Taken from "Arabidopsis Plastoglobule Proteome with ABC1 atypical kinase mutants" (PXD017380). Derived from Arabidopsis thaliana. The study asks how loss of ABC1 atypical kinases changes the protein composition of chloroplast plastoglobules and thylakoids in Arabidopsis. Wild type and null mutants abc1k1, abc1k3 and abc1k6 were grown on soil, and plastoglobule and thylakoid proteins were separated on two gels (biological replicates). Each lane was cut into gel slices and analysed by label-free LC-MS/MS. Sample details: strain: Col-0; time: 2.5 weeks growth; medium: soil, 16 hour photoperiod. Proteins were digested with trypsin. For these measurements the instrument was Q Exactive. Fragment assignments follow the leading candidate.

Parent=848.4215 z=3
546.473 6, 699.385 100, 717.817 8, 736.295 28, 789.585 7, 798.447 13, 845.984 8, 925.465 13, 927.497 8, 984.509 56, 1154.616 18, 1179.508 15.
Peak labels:
- y6, 699.385
- y9, 984.509
- y11, 1154.616
- b12, 1179.508
- y7, 798.447
- y8, 927.497
Match: LDGSAPGDFGFDPLGLGEVPANLER (probable)
Formula: C113H171N29O38
Monoisotopic mass: 2542.2340 Da
Precursor mass error: +3.4 ppm
Explained intensity: 75%
Bond coverage: 6 of 24
Protein's organism: Arabidopsis thaliana
Neutral mass: 2542.243 Da
Specificity: one end was not made by the enzyme
Residues the ladder does not order: L1-D12, P13-L14, G15-L16, P20-R25